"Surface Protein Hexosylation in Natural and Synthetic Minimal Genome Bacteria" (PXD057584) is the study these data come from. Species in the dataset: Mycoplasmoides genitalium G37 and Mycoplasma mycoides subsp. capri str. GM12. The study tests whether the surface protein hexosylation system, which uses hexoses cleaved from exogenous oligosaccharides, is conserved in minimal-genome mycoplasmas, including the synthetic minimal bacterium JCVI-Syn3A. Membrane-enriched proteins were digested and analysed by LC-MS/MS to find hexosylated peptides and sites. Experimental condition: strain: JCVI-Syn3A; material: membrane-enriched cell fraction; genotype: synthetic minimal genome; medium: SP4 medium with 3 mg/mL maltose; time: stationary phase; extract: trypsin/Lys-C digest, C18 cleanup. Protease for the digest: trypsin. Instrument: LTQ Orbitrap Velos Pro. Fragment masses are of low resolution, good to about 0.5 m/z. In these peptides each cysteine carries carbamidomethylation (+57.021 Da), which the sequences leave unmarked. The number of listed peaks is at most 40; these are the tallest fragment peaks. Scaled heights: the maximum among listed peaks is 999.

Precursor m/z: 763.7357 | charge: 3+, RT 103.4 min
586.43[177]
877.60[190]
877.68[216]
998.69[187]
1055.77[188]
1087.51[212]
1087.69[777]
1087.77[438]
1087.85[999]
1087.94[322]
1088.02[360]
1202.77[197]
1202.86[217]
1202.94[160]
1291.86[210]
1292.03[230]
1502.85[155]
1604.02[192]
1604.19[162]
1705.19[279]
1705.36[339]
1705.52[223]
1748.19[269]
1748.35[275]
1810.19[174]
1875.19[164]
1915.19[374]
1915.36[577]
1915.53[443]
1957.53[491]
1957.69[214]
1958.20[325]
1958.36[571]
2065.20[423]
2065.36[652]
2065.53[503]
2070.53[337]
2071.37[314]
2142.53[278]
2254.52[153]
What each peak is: 877.68 is y8 | 1087.85 is y10 +PL | 1292.03 is y12 +GF | 1604.02 is y15 +NVV | 1705.36 is y16 +T | 1875.19 is y18 +GI | 998.69 is b10 | 1055.77 is b11 +G | 1202.86 is b12 +F | 1915.36 is b19
Peptide call: NSNVGITNVVGFPLGACLTEVK, 90%
Modified residues: only the fixed ones; Molecular formula: C100H165N27O32S; Explained intensity: 26%; Cleavages seen: 8 of 21; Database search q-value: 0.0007; From protein: Deoxyribose-phosphate aldolase (deoC, Q6MSE7); Residues: 54-75; Precursor neutral mass: 2288.185 Da; Order taken from the database: N1-V4, G5-I6, N8-V10, P13-L14, G15-T19, E20-K22